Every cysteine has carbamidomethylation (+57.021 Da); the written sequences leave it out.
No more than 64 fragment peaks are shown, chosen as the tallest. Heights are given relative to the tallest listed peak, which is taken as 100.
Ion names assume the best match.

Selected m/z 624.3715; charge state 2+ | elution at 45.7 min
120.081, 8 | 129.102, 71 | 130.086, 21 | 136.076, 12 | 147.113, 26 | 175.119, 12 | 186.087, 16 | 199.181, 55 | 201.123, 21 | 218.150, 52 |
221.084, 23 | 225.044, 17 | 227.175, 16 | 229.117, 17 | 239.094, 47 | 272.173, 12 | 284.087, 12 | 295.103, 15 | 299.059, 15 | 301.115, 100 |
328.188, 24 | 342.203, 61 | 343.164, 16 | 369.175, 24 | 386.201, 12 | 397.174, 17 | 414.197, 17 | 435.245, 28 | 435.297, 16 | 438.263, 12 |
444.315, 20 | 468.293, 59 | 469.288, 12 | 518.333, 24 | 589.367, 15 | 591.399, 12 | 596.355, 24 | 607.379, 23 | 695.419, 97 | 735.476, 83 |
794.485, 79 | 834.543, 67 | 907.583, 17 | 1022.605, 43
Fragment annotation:
* 147.113 = y1
* 218.150 = y2
* 444.315 = y4
* 607.379 = y5
* 735.476 = y6
* 834.543 = y7
* 186.087 = b2
* 301.115 = b3
* 414.197 = b4
* 129.102 = y1-H2O
* 130.086 = y1-NH3
* 201.123 = y2-NH3
* 284.087 = b3-NH3
* 397.174 = b4-NH3
* 386.201 = a4
* 328.188 = internal DLV
* 518.333 = internal KYLL
* 136.076 = Y immonium
Candidates:
1) ANDLVKYLLAK, confident
Mods: none; Chemical formula: C58H98N14O16; Calculated monoisotopic mass: 1246.7285 Da; Mass error: -0.1 ppm; Explained intensity: 45%; Backbone bonds with an ion: 8 of 10; Protein's organism: Homo sapiens; Observed mass: 1246.728 Da; Order taken from the database: A1-N2

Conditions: Sample origin: Homo sapiens. The peptides come from proteins digested with trypsin. The spectra were recorded with HCD fragmentation.